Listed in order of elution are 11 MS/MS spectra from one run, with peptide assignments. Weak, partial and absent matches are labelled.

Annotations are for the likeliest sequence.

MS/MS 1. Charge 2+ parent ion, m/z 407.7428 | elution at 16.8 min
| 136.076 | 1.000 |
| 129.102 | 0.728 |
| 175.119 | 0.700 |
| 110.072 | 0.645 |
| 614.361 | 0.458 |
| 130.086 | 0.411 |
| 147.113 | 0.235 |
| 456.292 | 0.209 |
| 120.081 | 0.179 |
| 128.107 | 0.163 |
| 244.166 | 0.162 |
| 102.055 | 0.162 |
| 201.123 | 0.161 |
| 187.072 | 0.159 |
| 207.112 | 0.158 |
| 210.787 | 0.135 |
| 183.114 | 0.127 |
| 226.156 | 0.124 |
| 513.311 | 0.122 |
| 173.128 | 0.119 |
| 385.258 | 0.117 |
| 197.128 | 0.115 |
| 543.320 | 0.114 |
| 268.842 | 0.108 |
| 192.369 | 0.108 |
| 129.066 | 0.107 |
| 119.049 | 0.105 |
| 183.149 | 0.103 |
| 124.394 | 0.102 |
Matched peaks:
175.119	y1
614.361	y6
201.123	b2
543.320	b6
183.114	b2-H2O
173.128	a2
244.166	a3
Likeliest peptide: TVATAVPR
Match confidence: moderate
Competing matches: VTASPLAR (very weak)
More than one sequence is compatible with the scan.
Measured neutral mass: 813.471 Da

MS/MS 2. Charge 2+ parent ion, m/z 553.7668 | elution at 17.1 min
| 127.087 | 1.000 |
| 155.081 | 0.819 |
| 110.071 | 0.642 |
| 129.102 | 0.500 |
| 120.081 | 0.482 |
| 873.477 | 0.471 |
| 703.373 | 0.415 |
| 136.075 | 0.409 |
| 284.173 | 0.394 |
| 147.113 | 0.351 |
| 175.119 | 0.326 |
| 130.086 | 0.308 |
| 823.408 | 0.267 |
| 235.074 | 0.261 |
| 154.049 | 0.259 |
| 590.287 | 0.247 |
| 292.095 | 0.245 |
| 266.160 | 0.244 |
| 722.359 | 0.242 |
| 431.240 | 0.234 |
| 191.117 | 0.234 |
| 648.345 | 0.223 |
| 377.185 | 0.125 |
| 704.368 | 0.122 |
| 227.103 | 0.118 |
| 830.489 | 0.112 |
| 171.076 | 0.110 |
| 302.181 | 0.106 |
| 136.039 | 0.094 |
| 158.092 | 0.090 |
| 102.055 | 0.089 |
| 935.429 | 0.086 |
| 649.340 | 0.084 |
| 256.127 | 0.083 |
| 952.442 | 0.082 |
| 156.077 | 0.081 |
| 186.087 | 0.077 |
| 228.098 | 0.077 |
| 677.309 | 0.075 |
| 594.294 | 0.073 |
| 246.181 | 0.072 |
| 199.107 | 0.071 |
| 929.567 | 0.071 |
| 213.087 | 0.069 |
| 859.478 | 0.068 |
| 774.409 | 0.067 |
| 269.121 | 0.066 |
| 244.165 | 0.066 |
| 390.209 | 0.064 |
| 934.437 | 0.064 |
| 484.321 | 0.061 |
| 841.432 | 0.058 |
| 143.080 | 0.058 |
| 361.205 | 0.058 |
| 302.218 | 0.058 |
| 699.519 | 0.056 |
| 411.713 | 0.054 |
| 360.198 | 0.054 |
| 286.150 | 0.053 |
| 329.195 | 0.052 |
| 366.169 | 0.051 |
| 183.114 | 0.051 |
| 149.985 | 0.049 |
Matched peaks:
147.113	y1
284.173	y2
431.240	y3
594.294	y4
722.359	y6
823.408	y7
952.442	y8
155.081	b2
129.102	y1-H2O
130.086	y1-NH3
266.160	y2-H2O
934.437	y8-H2O
935.429	y8-NH3
127.087	a2
256.127	a3
199.107	internal-PE-CO
227.103	internal-PE
102.055	imm E
110.071	imm H
120.081	imm F
136.075	imm Y
Likeliest peptide: GPETGAYFHK
Match confidence: very strong
Share of listed intensity explained: 56%
Measured neutral mass: 1105.519 Da

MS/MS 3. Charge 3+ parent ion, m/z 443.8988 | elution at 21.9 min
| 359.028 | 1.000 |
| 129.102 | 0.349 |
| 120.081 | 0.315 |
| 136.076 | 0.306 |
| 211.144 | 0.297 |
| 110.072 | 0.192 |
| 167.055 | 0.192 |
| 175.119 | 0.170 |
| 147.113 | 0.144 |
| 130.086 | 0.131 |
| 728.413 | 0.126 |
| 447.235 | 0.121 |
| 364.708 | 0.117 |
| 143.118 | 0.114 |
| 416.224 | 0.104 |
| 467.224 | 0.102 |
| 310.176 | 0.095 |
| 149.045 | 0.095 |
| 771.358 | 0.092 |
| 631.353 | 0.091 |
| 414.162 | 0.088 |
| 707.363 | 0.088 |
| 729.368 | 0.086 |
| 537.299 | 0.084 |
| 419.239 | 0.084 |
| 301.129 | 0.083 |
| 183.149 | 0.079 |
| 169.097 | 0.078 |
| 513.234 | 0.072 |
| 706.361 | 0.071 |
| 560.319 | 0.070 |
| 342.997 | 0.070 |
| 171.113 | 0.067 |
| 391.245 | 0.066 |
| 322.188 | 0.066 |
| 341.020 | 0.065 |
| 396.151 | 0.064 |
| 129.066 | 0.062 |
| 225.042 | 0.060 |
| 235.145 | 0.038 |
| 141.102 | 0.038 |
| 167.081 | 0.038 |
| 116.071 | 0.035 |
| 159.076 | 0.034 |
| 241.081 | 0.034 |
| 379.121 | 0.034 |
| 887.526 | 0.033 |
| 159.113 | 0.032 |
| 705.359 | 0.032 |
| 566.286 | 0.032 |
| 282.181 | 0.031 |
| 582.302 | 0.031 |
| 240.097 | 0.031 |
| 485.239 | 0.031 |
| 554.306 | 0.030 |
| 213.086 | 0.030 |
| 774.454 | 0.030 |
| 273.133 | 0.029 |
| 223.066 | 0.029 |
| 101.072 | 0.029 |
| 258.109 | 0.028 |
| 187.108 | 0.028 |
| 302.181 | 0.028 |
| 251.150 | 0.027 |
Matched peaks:
147.113	y1
310.176	y2
447.235	y3
560.319	y4
631.353	y5
728.413	y6
364.708	y6++
258.109	b2
129.102	y1-H2O
130.086	y1-NH3
240.097	b2-H2O
241.081	b2-NH3
414.162	b4-H2O
513.234	b5-H2O
101.072	a1
282.181	internal-PAL
322.188	internal-ALH
419.239	internal-PALH
582.302	internal-PALHY
110.072	imm H
136.076	imm Y
Likeliest peptide: QESSVAPALHYK
Match confidence: very strong
Share of listed intensity explained: 35%
Measured neutral mass: 1328.675 Da

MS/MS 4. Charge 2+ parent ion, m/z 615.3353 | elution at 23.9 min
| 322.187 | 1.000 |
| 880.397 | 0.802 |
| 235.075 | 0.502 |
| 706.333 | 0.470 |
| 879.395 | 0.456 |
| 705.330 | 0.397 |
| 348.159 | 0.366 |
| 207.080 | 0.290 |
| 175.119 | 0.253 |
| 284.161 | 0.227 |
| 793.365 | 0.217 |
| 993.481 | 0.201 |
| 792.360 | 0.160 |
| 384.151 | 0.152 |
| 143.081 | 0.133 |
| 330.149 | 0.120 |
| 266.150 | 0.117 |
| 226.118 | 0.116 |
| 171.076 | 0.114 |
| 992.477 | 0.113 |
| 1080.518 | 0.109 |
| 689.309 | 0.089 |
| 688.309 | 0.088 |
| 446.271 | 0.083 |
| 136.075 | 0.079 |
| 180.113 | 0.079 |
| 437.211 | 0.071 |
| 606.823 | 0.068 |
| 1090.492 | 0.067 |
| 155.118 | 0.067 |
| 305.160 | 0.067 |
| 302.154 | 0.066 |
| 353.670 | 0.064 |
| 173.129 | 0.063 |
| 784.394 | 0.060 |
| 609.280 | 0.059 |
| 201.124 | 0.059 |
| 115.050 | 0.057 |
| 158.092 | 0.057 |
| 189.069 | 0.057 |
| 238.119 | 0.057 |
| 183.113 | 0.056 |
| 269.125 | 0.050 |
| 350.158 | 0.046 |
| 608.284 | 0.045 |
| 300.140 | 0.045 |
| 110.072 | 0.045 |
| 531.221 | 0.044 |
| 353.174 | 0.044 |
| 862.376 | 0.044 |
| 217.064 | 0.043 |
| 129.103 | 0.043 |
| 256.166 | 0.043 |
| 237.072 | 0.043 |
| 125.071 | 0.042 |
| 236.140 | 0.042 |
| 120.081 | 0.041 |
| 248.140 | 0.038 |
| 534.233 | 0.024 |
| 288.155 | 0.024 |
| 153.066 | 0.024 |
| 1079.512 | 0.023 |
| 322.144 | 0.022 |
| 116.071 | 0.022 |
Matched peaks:
175.119	y1
446.271	y4
784.394	b7
158.092	y1-NH3
606.823	precursor-NH3++
Likeliest peptide: RQEAALDALSR
Match confidence: weak
Measured neutral mass: 1228.656 Da
Further peaks fit a co-eluting peptide: M[Oxidation]SISSPGNDFR, 2+, precursor 613.78. Ions: b2 235.075, y2 322.187, b3 348.159, y3 437.211, y6 705.330, y7 792.360, y8 879.395, y9 992.477, y10 1079.512

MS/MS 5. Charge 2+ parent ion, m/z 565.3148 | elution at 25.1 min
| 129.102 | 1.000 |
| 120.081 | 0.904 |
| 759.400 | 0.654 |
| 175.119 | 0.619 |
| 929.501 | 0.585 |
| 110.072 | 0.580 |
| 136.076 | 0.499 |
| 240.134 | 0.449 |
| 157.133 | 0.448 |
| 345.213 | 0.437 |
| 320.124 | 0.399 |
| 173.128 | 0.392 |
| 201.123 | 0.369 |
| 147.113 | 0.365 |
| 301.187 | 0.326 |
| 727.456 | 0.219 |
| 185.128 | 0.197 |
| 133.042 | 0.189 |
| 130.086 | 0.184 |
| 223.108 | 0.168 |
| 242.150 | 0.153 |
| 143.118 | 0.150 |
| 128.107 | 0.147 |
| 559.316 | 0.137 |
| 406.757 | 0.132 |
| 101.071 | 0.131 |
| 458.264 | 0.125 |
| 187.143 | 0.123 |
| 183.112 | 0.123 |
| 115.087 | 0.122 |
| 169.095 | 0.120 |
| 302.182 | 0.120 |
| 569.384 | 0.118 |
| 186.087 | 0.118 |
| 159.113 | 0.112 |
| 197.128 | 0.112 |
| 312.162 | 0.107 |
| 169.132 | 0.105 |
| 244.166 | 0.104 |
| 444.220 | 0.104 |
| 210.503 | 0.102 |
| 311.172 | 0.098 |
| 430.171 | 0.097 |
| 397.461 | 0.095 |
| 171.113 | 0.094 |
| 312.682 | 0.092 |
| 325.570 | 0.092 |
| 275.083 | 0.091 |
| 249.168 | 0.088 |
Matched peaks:
175.119	y1
458.264	y4
559.316	y5
929.501	y9
201.123	b2
759.400	b8
183.112	b2-H2O
240.134	b3-H2O
173.128	a2
242.150	internal-GLA
Likeliest peptide: VTGLAETSPVR
Match confidence: very strong
Share of listed intensity explained: 29%
Measured neutral mass: 1128.615 Da

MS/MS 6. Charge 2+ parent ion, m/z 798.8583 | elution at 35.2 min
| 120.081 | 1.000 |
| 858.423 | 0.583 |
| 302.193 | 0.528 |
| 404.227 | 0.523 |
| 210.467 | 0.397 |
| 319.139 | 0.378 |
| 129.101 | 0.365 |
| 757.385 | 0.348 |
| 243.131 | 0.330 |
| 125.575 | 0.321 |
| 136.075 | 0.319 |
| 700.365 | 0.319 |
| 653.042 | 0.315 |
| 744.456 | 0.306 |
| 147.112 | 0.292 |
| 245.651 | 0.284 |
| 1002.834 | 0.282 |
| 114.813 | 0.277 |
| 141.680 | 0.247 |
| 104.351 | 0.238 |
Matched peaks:
147.112	y1
700.365	y7
757.385	y8
858.423	y9
319.139	b4
129.101	y1-H2O
120.081	imm F
Likeliest peptide: GGFGLC[Carbamidomethyl]M[Oxidation]TGPAAENAK
Match confidence: strong
Share of listed intensity explained: 43%
Measured neutral mass: 1595.702 Da

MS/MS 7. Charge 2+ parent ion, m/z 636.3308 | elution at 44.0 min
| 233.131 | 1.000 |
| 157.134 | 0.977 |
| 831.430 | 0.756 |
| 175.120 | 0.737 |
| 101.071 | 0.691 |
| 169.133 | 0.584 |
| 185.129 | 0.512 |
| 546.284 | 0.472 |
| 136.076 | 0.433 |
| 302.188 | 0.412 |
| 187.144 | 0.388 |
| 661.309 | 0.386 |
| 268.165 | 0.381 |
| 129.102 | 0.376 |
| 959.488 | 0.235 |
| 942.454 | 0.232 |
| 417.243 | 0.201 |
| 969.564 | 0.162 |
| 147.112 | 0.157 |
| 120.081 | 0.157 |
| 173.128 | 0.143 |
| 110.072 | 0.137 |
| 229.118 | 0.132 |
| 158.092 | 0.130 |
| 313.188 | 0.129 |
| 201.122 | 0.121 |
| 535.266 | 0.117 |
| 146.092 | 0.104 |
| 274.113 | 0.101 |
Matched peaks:
175.120	y1
417.243	y3
546.284	y4
661.309	y5
831.430	y7
959.488	y8
185.129	b2
313.188	b3
158.092	y1-NH3
942.454	y8-NH3
535.266	y9-H2O++
157.134	a2
201.122	internal-LD-CO
229.118	internal-LD
101.071	imm Q
Likeliest peptide: ALQQGLDELER
Match confidence: very strong
Share of listed intensity explained: 56%
Measured neutral mass: 1270.647 Da

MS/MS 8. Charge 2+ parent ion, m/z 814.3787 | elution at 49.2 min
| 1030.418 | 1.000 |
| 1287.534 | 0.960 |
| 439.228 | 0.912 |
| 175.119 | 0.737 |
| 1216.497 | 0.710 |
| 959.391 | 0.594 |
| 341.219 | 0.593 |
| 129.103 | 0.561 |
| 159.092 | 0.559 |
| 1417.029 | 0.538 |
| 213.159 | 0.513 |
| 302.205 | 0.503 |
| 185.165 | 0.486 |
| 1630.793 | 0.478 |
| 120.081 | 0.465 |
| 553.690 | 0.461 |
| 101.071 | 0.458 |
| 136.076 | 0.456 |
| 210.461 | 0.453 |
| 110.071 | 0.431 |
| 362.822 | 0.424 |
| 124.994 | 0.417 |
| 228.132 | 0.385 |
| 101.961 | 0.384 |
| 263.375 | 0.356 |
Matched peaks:
175.119	y1
439.228	y3
959.391	y8
1030.418	y9
1216.497	y10
1287.534	y11
213.159	b2
341.219	b3
185.165	a2
228.132	internal-VQ
101.071	imm Q
136.076	imm Y
159.092	imm W
Likeliest peptide: IVQAWASC[Carbamidomethyl]ASDYTR
Match confidence: very strong
Share of listed intensity explained: 60%
Measured neutral mass: 1626.743 Da

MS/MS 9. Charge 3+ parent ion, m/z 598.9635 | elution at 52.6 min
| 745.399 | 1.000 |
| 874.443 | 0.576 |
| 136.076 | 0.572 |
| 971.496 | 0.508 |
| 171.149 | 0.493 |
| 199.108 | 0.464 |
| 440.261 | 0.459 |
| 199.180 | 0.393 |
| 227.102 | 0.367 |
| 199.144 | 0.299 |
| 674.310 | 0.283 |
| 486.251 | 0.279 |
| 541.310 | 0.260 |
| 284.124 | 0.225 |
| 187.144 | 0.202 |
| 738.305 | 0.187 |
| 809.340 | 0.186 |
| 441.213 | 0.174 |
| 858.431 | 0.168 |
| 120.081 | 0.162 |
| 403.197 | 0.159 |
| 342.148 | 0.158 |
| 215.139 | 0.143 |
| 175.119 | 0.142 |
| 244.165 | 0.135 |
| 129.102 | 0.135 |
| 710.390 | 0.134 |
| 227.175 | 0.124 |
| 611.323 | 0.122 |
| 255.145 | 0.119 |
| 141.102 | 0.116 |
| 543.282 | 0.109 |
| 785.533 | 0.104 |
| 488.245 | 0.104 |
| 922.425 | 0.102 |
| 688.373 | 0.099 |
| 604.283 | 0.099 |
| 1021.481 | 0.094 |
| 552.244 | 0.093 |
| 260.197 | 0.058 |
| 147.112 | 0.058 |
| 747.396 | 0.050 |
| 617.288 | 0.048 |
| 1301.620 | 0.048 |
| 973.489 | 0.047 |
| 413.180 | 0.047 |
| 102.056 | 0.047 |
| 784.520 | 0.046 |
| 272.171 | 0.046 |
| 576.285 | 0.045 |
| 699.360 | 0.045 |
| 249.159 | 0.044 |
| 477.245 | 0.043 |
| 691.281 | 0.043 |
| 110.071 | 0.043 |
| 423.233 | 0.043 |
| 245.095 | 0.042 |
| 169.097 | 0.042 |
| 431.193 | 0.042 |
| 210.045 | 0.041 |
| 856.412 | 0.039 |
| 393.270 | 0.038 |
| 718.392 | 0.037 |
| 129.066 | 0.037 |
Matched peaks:
175.119	y1
552.244	y4
738.305	y6
809.340	y7
922.425	y8
199.144	b2
611.323	b6
710.390	b7
488.245	y4-CH4SO
617.288	y5-CH4SO
674.310	y6-CH4SO
858.431	y8-CH4SO
171.149	a2
342.148	internal-PPM[Oxidation]
441.213	internal-PPM[Oxidation]V
604.283	internal-PPM[Oxidation]VY
102.056	imm E
136.076	imm Y
Likeliest peptide: VVAPPM[Oxidation]VYIAGEEM[Oxidation]TR
Match confidence: very strong
Share of listed intensity explained: 32%
Measured neutral mass: 1793.869 Da

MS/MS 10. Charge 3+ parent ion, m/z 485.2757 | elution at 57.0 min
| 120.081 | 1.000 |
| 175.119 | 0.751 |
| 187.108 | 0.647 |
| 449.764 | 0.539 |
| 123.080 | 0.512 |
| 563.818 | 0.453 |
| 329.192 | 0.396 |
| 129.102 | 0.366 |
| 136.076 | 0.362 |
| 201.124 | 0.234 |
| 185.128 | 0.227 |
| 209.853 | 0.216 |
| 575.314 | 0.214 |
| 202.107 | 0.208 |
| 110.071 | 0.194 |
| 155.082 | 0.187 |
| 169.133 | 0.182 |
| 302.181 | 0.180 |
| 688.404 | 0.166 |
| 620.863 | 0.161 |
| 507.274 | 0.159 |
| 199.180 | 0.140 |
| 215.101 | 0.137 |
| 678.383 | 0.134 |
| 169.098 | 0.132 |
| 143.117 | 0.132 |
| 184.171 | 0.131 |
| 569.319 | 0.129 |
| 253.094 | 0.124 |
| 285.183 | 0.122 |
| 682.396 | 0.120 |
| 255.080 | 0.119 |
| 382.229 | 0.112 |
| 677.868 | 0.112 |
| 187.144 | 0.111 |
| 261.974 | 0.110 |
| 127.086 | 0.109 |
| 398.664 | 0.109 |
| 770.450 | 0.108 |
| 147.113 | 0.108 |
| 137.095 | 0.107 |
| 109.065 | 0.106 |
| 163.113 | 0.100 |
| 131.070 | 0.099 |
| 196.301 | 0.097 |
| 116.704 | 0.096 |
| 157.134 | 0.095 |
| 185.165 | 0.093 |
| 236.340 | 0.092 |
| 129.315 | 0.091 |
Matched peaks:
175.119	y1
329.192	y3
770.450	y7
449.764	y8++
507.274	y9++
563.818	y10++
677.868	y12++
215.101	b2
569.319	y5-NH3
682.396	y6-NH3
187.108	a2
Likeliest peptide: VDILDQALTRPGR
Match confidence: very strong
Share of listed intensity explained: 33%
Measured neutral mass: 1452.805 Da

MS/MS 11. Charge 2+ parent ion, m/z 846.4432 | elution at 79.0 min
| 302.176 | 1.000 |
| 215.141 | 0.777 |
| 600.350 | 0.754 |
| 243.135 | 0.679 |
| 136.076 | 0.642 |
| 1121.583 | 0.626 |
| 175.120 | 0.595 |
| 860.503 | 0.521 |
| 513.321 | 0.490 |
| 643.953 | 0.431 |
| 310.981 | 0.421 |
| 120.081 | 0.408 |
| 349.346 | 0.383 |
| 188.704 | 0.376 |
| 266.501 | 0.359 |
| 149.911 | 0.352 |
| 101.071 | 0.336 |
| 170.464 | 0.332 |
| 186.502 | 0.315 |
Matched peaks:
175.120	y1
513.321	y4
600.350	y5
860.503	y7
1121.583	y9
243.135	b2
215.141	a2
101.071	imm Q
120.081	imm F
Likeliest peptide: ELVQTC[Carbamidomethyl]TFLSPLQR
Match confidence: strong
Share of listed intensity explained: 53%
Measured neutral mass: 1690.872 Da

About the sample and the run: Material from Phaeodactylum tricornutum was analysed. Conditions of this sample: strain: Pt1 CCMP2561; material: cells; time: 7 days. Cleavage enzyme: trypsin. Which instrument and fragmentation? Q Exactive HF and HCD.